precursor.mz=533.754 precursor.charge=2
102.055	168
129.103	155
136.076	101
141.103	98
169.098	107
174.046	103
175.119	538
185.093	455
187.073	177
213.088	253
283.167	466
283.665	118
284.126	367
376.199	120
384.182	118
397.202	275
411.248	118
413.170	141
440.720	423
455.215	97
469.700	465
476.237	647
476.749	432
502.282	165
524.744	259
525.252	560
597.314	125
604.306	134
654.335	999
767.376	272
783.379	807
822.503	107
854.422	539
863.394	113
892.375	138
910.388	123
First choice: DPAEGGEHVR
Match probability: 99%
Measured neutral mass: 1065.493 Da; Specificity: one end was not made by the enzyme
Marked peaks: 175.119 [y1] | 411.248 [y3] | 597.314 [y5] | 654.335 [y6] | 783.379 [y7] | 854.422 [y8] | 476.237 [y9++] | 213.088 [b2] | 284.126 [b3] | 413.170 [b4] | 892.375 [b9] | 185.093 [a2] | 524.744 [p-H2O++] | 141.103 [internal-PA-CO] | 169.098 [internal-PA] | 187.073 [internal-EG] | 102.055 [imm. E]

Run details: Recorded for this sample: material: cells; genotype: wild type; treatment: electron donor: ethanol; dose: 20 mM; medium: sulfate basal medium with cobalt and vitamin B12; time: mid-exponential phase. Proteolysis was carried out with trypsin. Instrument used: Orbitrap Exploris 480. Fragmentation used: HCD.